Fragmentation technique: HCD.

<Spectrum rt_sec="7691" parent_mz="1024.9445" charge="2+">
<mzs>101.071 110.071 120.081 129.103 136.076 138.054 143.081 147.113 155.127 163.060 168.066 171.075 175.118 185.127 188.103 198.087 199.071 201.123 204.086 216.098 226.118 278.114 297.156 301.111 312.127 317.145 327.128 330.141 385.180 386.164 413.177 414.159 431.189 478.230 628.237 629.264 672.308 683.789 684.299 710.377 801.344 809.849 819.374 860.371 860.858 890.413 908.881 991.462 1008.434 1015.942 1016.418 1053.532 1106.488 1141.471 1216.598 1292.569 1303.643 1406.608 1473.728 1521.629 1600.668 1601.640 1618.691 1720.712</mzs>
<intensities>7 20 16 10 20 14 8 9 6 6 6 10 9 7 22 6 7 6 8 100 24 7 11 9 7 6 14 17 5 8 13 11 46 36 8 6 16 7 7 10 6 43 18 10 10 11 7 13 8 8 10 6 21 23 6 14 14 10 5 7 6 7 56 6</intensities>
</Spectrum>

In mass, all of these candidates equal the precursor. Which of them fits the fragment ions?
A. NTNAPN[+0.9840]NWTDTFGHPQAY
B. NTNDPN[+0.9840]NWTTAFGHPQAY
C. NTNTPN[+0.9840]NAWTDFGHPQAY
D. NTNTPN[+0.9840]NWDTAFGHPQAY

D, namely NTNTPN[+0.9840]NWDTAFGHPQAY.

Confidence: 90%
Competing matches: NTNTPNN[+0.9840]WDTAFGHPQAY (confidence 5%)
Explained peaks under the best match:
y4 478.230
y6 672.308
y7 819.374
y8 890.413
y9 991.462
y10 1106.488
y11 1292.569
y12 1406.608
y13 1521.629
y14 1618.691
y14²⁺ 809.849
y15²⁺ 860.371
b2 216.098
b3 330.141
b4 431.189
y14-H2O 1600.668
y16-NH3²⁺ 908.881
b2-H2O 198.087
b2-NH3 199.071
b3-H2O 312.127
b4-H2O 413.177
b4-NH3 414.159
a2 188.103
parent-H2O²⁺ 1015.942
parent-NH3²⁺ 1016.418
int(PQ) 226.118
int(PQA) 297.156
int(TNT) 317.145
int(PN[+0.9840]N) 327.128
int(PN[+0.9840]NWD) 628.237
imm Q 101.071
imm H 110.071
imm F 120.081
imm Y 136.076